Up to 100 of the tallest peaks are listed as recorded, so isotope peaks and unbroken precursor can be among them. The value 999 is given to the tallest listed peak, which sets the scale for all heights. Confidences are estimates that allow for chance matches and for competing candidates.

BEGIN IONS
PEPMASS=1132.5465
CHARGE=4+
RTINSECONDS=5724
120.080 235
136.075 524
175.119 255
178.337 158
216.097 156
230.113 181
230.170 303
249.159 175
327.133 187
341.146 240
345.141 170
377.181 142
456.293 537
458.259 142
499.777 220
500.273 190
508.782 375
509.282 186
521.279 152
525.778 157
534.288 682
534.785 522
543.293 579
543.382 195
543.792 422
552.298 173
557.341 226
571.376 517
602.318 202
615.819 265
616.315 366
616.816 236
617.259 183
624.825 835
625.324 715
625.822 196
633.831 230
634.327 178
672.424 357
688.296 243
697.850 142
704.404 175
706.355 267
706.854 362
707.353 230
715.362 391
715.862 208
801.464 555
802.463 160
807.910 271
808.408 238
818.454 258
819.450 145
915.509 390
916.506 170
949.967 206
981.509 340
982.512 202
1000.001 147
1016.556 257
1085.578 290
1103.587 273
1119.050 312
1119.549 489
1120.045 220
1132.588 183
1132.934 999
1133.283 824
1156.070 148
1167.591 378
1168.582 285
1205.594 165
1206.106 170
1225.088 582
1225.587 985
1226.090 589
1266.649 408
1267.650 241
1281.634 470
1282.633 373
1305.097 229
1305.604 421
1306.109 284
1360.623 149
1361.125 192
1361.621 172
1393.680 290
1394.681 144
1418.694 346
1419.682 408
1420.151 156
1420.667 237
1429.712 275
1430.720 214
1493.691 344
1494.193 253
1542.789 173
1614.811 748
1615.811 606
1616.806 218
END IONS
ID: K[TMT6plex]GGVTENTSYYIFTQC[Carbamidomethyl]PDGAFEAFPVHNWYNFTPLAR
Match confidence: very strong, 99%
Elemental formula: C207[13C]4H297N50[15N]O59S | Calculated monoisotopic mass: 4526.1633 Da | Mass error: -1.4 ppm | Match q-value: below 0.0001 | Taxon: Homo sapiens | Observed mass: 4526.157 Da | Order taken from the database: K1-V4, F13-Q15, P17-D18, G19-F24, P25-V26, P34-A36
Fragment assignments:
- imm F, 120.080
- imm Y, 136.075
- y1, 175.119
- NT internal, 216.097
- TQ internal, 230.113
- tag ion, 230.170
- YY internal, 327.133
- PDGA internal, 341.146
- TEN internal, 345.141
- FTQ internal, 377.181
- y4, 456.293
- b7^2, 458.259
- b8-H2O^2, 499.777
- b8-H2O^2 13C, 500.273
- b8^2, 508.782
- b8^2 13C, 509.282
- b9-H2O^2, 543.293
- a4, 543.382
- b9-H2O^2 13C, 543.792
- b9^2, 552.298
- y5, 557.341
- b4, 571.376
- PDGAFE internal, 617.259
- b10-H2O^2, 624.825
- b10-H2O^2 13C, 625.324
- b10-H2O^2 13C2, 625.822
- b10^2, 633.831
- b10^2 13C, 634.327
- b5, 672.424
- y6, 704.404
- b11-H2O^2, 706.355
- b11-NH3^2, 706.854
- b11-NH3^2 13C, 707.353
- b11^2, 715.362
- b11^2 13C, 715.862
- b6, 801.464
- b6 13C, 802.463
- y13^2, 807.910
- y13^2 13C, 808.408
- y7, 818.454
- b7, 915.509
- b7 13C, 916.506
- y8, 981.509
- y8 13C, 982.512
- b8, 1016.556
- b9-H2O, 1085.578
- b9, 1103.587
- y19^2, 1119.050
- y19^2 13C, 1119.549
- y19^2 13C2, 1120.045
- y9, 1167.591
- y21^2, 1225.088
- y21^2 13C, 1225.587
- y21^2 13C2, 1226.090
- b10, 1266.649
- b10 13C, 1267.650
- y10, 1281.634
- y10 13C, 1282.633
- y22^2, 1305.097
- y22^2 13C, 1305.604
- y22^2 13C2, 1306.109
- y23-NH3^2, 1360.623
- y23-NH3^2 13C, 1361.125
- y23-NH3^2 13C2, 1361.621
- y11, 1418.694
- b11, 1429.712
- b11 13C, 1430.720
- b12, 1542.789
- y13, 1614.811
- y13 13C, 1615.811
- y13 13C2, 1616.806

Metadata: Source organism: Homo sapiens. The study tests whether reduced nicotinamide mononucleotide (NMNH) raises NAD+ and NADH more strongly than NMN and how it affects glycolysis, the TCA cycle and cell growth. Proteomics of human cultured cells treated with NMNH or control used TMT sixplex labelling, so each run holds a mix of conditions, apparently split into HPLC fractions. Experimental condition: material: cultured cells. Digestion enzyme: trypsin. The instrument in this experiment was Orbitrap Fusion Lumos; ions were fragmented by HCD.